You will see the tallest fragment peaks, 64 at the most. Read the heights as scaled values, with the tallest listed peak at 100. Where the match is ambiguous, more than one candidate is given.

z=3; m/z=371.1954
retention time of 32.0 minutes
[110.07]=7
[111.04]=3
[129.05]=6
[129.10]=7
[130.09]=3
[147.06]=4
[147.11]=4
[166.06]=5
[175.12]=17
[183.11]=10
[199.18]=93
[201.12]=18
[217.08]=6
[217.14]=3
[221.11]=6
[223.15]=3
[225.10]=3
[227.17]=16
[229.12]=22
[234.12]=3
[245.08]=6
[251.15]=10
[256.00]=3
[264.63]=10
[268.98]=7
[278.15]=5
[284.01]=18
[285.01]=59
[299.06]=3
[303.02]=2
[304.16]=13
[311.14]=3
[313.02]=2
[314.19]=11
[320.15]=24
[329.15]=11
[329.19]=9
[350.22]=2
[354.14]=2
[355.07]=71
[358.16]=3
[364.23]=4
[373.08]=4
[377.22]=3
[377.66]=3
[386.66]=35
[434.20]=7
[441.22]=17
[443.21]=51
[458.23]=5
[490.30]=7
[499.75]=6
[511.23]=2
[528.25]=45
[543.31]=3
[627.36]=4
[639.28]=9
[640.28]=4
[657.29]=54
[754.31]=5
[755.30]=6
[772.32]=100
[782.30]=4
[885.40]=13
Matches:
  LILDESHER (confidence 99%)
Formula: C47H78N14O17
Theoretical neutral mass: 1110.5669 Da
Error: -2.3 ppm
Intensity explained: 68%
Cleavages seen: 8 of 8
Protein: U6 snRNA-associated Sm-like protein LSm8 (LSM8, O95777)
Position in protein: 36-44
Taxon: Homo sapiens
Precursor neutral mass: 1110.564 Da
Peak annotations:
- 110.07: H immonium
- 175.12: y1
- 199.18: a2
- 201.12: internal LD-CO
- 217.08: internal ES
- 221.11: y3++
- 225.10: internal SH
- 227.17: b2
- 229.12: internal LD
- 245.08: internal DE
- 264.63: y4++
- 304.16: y2
- 320.15: y5-H2O++
- 329.15: y5++
- 354.14: internal ESH
- 358.16: internal LDE
- 377.66: y6-H2O++
- 386.66: y6++
- 434.20: y7-H2O++
- 441.22: y3
- 443.21: y7++
- 499.75: y8++
- 511.23: y4-NH3
- 528.25: y4
- 639.28: y5-H2O
- 657.29: y5
- 754.31: y6-H2O
- 755.30: y6-NH3
- 772.32: y6
- 885.40: y7

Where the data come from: Sample species: Homo sapiens. The fragmentation method was HCD.